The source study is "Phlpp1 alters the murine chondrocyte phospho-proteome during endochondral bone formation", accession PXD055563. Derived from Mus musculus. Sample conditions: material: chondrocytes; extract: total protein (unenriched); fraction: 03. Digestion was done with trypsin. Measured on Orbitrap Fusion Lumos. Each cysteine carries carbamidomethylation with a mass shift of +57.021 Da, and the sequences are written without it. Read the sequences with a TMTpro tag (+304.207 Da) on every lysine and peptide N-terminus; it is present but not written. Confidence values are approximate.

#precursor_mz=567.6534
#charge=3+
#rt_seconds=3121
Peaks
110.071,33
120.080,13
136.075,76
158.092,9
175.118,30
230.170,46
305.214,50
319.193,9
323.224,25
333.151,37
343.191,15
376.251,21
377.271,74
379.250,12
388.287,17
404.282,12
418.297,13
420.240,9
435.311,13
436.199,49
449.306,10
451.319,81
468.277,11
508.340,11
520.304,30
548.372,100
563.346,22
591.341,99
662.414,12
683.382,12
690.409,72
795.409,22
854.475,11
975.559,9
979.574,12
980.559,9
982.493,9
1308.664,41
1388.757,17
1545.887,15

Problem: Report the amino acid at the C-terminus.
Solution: K, that is, lysine.

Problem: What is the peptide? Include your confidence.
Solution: ASGAVYNGEPK [firm]

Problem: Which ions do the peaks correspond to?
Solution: 451.32 (y1+), 548.37 (y2+), 376.25 (b1+), 520.30 (b3+), 591.34 (b4+), 690.41 (b5+), 1308.66 (y10-NH3+), 563.35 (a4+), 662.41 (a5+), 136.08 (immonium Y), 305.21 (intact tag)

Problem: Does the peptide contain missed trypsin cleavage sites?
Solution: None.

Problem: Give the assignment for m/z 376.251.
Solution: Ion: b1+. m/z: 376.251. Corresponds to the first residue (A), charge 1+.